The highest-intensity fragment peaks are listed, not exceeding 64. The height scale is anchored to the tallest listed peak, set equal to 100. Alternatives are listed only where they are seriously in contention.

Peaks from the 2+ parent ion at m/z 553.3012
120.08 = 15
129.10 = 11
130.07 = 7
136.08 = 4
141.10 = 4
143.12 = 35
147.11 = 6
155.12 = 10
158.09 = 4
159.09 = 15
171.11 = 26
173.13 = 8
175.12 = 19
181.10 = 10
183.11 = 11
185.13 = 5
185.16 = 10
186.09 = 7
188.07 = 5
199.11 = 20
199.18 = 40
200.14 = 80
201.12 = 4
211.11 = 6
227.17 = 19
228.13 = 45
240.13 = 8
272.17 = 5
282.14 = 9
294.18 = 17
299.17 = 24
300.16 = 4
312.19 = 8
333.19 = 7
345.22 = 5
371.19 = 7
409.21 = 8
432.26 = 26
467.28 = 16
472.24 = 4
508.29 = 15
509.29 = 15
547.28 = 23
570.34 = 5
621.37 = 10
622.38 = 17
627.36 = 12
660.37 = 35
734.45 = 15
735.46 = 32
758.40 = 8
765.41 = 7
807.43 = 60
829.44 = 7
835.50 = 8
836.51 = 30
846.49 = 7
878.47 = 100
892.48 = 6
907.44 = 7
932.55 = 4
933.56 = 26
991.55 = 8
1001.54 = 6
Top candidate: NLAFLDVTGR
Estimated confidence: 0.99
PTMs: none
Molecular formula: C49H80N14O15
Mass error: -4.4 ppm
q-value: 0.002
Species: Escherichia coli
Precursor neutral mass: 1104.588 Da
Fragment matches: 120.08 [Imm-F], 158.09 [y1-NH3], 173.13 [int. VT-CO], 175.12 [y1], 183.11 [int. VT-H2O], 185.13 [int. LA], 200.14 [a2], 201.12 [int. VT], 211.11 [b2-NH3], 228.13 [b2], 282.14 [b3-NH3], 299.17 [b3], 333.19 [y3], 432.26 [y4], 547.28 [y5], 660.37 [y6], 807.43 [y7], 878.47 [y8], 991.55 [y9]

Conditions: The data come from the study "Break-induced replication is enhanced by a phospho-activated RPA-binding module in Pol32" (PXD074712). Species in the dataset: Escherichia coli and Saccharomyces cerevisiae. The sample: material: recombinant Trx-Pol32 RBM (aa 248-264) fusion protein expressed in E. coli; treatment: in vitro kinase reaction with TAP-tagged Cdc7. Digestion: trypsin. Fragmentation by HCD; spectra measured on Orbitrap Exploris 480.